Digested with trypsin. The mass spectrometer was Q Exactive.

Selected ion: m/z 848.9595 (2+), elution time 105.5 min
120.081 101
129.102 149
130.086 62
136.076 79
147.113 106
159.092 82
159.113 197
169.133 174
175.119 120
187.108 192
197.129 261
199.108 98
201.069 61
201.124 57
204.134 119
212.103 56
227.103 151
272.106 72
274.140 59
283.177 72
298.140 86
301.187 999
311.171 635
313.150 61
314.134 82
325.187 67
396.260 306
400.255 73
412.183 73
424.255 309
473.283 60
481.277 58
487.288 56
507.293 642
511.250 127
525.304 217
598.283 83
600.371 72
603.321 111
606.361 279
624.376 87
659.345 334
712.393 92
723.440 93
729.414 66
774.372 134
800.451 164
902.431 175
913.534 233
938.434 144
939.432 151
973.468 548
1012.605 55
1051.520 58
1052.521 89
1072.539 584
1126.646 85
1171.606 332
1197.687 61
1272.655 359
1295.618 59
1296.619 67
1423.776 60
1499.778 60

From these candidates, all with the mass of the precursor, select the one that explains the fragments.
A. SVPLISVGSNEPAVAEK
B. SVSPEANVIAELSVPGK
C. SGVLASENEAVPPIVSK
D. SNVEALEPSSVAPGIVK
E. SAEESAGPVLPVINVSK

SVSPEANVIAELSVPGK, labeled B. Matched b and y fragment ions: 2 for A, 16 for B, 1 for C, 1 for D and 1 for E.

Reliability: 0.99
Ion assignments: y1-H2O+ (129.102), y1-NH3+ (130.086), y1+ (147.113), a2+ (159.113), b2+ (187.108), y2+ (204.134), b3+ (274.140), y3-H2O+ (283.177), int(PEA) (298.140), y3+ (301.187), int(SPE) (314.134), y4+ (400.255), int(PEAN) (412.183), y5+ (487.288), int(PEANV) (511.250), y6+ (600.371), y14++ (712.393), y7+ (729.414), y8+ (800.451), y9+ (913.534), y10+ (1012.605), y11+ (1126.646), y12+ (1197.687), y14+ (1423.776)